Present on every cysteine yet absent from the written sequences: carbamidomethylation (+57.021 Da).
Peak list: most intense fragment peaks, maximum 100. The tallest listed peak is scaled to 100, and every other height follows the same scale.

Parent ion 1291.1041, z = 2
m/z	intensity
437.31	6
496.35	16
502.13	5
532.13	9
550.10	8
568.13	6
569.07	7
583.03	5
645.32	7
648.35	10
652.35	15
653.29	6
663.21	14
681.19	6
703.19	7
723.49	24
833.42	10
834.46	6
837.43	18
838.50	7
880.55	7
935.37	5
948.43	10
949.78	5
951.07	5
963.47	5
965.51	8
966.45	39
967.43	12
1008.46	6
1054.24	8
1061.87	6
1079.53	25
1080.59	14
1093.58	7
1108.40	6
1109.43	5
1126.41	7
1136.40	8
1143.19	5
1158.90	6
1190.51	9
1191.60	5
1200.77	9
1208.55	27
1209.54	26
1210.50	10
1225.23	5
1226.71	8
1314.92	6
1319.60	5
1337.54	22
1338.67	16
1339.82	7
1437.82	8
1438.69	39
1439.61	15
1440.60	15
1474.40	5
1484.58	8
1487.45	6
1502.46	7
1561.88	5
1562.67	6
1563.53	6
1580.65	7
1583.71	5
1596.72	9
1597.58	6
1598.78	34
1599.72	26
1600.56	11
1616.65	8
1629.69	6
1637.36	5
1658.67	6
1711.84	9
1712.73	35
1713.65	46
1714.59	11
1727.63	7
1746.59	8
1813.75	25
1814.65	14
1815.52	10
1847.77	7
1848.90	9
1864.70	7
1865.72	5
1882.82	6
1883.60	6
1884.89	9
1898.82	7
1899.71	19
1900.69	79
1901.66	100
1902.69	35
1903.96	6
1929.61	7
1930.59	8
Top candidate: SFDSMISTNCTEELENAGVEVLK(+8)
How sure: firm, 99%
Precursor error: +4.7 ppm
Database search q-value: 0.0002
Species: Homo sapiens
Observed mass: 2580.194 Da
Stretches of unproven order: S1-M5, G18-V19, E20-K23
Marked peaks: 496.35 -> y4, 550.10 -> b5-H2O, 568.13 -> b5, 652.35 -> y6, 663.21 -> b6-H2O, 681.19 -> b6, 723.49 -> y7, 837.43 -> y8, 838.50 -> y8 isotope, 948.43 -> y9-H2O, 951.07 -> y17 2+, 966.45 -> y9, 967.43 -> y9 isotope, 1079.53 -> y10, 1080.59 -> y10 isotope, 1126.41 -> b10-NH3, 1190.51 -> y11-H2O, 1208.55 -> y11, 1319.60 -> y12-H2O, 1337.54 -> y12, 1338.67 -> y12 isotope, 1438.69 -> y13, 1439.61 -> y13 isotope, 1484.58 -> b13-H2O, 1502.46 -> b13, 1580.65 -> y14-H2O, 1598.78 -> y14, 1599.72 -> y14 isotope, 1712.73 -> y15, 1713.65 -> y15 isotope, 1727.63 -> b15-NH3, 1813.75 -> y16, 1814.65 -> y16 isotope, 1882.82 -> y17-H2O, 1900.69 -> y17, 1901.66 -> a17, 1929.61 -> b17, 1930.59 -> b17 isotope

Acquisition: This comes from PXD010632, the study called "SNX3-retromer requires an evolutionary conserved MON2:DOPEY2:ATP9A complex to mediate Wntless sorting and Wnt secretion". The biological material was derived from Homo sapiens. Conditions of this sample: strain: RPE-1; material: cell lysate; extract: GFP nanotrap immunoprecipitation; silac channels: GFP (light), GFP-SNX3 (medium), GFP-SNX12 (heavy). Protein digestion was performed with trypsin. Instrument: LTQ Orbitrap Velos; fragmentation: CID. Fragments were measured at unit resolution, so match them within 0.5 m/z.